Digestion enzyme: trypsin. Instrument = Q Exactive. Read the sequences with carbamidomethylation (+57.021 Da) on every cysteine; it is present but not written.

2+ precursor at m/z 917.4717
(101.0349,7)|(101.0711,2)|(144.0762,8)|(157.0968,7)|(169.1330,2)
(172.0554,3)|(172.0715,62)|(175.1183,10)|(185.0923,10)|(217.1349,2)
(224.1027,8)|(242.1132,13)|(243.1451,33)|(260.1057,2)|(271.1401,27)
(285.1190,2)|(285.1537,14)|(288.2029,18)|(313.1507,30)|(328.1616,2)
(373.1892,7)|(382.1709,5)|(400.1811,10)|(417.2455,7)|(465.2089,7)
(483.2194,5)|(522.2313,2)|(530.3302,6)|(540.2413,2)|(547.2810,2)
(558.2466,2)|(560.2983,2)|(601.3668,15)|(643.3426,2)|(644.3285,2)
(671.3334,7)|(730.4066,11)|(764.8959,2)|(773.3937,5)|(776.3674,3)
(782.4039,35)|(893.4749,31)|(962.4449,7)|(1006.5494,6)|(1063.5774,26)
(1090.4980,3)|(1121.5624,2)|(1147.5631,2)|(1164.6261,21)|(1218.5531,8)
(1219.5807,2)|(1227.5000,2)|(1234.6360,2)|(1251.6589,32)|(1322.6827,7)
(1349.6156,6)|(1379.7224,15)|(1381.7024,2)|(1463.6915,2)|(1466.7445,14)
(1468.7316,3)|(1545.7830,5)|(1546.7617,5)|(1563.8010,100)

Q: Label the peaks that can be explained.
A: 175.1183 y1+, 288.2029 y2+, 417.2455 y3+, 530.3302 y4+, 601.3668 y5+, 730.4066 y6+, 893.4749 y7+, 1006.5494 y8+, 1063.5774 y9+, 1164.6261 y10+, 1251.6589 y11+, 1322.6827 y12+, 1379.7224 y13+, 1466.7445 y14+, 1563.8010 y15+, 782.4039 y15++, 101.0349 b1+, 172.0715 b2+, 271.1401 b3+, 1234.6360 y11-NH3+, 1545.7830 y15-H2O+, 773.3937 y15-H2O++, 144.0762 a2+, 243.1451 a3+, 157.0968 int. PS-CO, 185.0923 int. PS, 224.1027 int. PSG-H2O, 242.1132 int. PSG, 313.1507 int. PSGA, 400.1811 int. PSGAS

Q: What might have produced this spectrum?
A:
* (carb)-GAVPSGASTGIYEALELR - 0.90

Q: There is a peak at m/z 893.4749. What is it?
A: For m/z 893.4749, the assignment is y7+: the last 7 residues (YEALELR), charge 1+.

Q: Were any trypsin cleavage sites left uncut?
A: It has none.

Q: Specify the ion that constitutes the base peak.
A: m/z 1563.8010 is y15+: the last 15 residues (PSGASTGIYEALELR), charge 1+.